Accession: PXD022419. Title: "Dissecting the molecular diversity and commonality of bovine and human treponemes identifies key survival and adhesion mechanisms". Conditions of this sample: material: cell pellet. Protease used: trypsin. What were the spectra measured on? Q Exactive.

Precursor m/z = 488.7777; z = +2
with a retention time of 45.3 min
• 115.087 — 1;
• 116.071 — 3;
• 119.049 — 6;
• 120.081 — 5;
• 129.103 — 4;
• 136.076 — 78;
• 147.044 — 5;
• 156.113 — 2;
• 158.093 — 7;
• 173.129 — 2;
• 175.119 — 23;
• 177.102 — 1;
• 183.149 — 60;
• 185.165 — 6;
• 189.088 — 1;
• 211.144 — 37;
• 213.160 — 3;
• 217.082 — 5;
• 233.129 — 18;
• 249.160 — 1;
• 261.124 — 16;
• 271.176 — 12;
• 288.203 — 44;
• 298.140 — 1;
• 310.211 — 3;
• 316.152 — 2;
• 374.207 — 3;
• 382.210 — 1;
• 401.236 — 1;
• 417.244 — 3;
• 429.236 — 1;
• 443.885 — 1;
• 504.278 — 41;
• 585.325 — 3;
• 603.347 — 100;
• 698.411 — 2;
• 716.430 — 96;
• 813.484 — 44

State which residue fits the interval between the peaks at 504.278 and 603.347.
The spacing of 99.069 matches valine (V), whose residue mass is 99.068.

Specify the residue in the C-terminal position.
The residue is arginine (R).

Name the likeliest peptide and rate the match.
YPLVSEIR
Confidence in the match: near certain

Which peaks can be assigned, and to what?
{"136.076": "Imm-Y", "158.093": "y(1)-NH3", "175.119": "y(1)", "183.149": "int PL-CO", "185.165": "int LV-CO", "189.088": "int SE-CO", "211.144": "int PL", "213.160": "int LV", "217.082": "int SE", "233.129": "a(2)", "261.124": "b(2)", "271.176": "y(2)-NH3", "288.203": "y(2)", "298.140": "int VSE-H2O", "310.211": "int PLV", "316.152": "int VSE", "374.207": "b(3)", "417.244": "y(3)", "429.236": "int LVSE", "504.278": "y(4)", "603.347": "y(5)", "716.430": "y(6)", "813.484": "y(7)"}